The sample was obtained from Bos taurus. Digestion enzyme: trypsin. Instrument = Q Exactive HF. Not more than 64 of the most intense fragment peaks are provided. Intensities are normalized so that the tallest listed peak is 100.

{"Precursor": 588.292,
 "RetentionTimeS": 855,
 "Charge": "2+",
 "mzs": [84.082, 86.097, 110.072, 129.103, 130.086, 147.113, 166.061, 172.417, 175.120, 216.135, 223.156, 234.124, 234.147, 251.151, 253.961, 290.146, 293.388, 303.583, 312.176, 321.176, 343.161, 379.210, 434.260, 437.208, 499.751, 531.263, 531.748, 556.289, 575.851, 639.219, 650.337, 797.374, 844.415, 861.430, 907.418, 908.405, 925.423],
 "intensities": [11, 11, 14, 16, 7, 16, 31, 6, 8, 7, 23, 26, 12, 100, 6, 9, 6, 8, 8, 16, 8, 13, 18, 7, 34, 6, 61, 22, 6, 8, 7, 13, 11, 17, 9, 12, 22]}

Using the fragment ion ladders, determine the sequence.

Precursor m/z 588.292, charge 2+, neutral mass 1174.569 Da.

y series from the C-terminal end, starting value H2O + H+ (19.018):
y1 147.113: +128.095 = K
y2 234.147: +87.034 = S
y3 321.176: +87.029 = S
y4 434.260: +113.084 = L/I
y6 650.337: +216.077 = possibly D + T, or E + S
y7 797.374: +147.037 = M(+15.99)
y8 925.423: +128.049 = Q
Remaining mass between the last y ion and MH+: 250.15 = possibly H + L/I

b series (read from the N-terminus; start 1.007, a proton):
b2 251.151: +250.144 = possibly H + L/I
b3 379.210: +128.059 = Q

From these steps alone: (250.144 Da)QM(ox)(216.077 Da)LSSK. Any L could be I.

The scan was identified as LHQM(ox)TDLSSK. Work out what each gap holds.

LH accounts for the 250.144 gap (calc. 250.143).
TD accounts for the 216.077 gap (calc. 216.075).
Peptide mass: 1174.565 Da (calculated).

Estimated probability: 99%
Ions assigned: y1 at 147.11, y2 at 234.15, y3 at 321.18, y4 at 434.26, y6 at 650.34, y7 at 797.37, y8 at 925.42, y9++ at 531.75, b2 at 251.15, b3 at 379.21, y1-H2O at 129.10, y1-NH3 at 130.09, y2-H2O at 216.14, y8-CH4SO at 861.43, y8-H2O at 907.42, y8-NH3 at 908.41, y9-CH4SO++ at 499.75, a2 at 223.16, p-CH4SO++ at 556.29, imm(K-NH3) at 84.08, imm(L/I) at 86.10, imm(H) at 110.07